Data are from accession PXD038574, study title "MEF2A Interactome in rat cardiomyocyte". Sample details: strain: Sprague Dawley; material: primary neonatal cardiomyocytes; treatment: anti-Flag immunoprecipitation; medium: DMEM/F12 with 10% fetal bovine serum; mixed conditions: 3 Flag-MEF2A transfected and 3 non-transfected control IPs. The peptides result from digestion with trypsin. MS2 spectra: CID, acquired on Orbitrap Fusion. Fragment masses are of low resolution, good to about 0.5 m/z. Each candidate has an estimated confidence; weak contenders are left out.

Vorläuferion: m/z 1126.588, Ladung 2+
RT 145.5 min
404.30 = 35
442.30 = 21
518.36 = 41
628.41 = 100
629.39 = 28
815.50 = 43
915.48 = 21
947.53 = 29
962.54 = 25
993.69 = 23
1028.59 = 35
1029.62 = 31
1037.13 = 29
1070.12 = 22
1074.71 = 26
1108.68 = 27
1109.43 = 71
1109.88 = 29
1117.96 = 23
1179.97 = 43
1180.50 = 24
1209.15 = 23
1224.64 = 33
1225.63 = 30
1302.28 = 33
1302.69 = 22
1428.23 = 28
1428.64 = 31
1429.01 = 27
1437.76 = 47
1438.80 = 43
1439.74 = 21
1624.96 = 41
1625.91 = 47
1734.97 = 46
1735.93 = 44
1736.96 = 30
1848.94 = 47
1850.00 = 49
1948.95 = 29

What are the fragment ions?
[(628.41, "y6"), (1850.00, "y17 isotope"), (1437.76, "y13"), (1625.91, "b12 isotope"), (1848.94, "y17"), (1734.97, "y16"), (1735.93, "y16 isotope"), (815.50, "b5"), (518.36, "b2"), (1624.96, "b12"), (1028.59, "y10"), (404.30, "b1"), (1224.64, "b8"), (1225.63, "b8 isotope"), (629.39, "y6 isotope"), (962.54, "b6"), (1117.96, "parent-H2O²⁺"), (442.30, "y4"), (915.48, "y9")]

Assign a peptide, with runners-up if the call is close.
(+304.21)-VNPTVFFDITADGEPLGR [99%]

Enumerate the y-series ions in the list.
y4, y6, y9, y10, y13, y16 and y17.

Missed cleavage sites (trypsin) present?
No.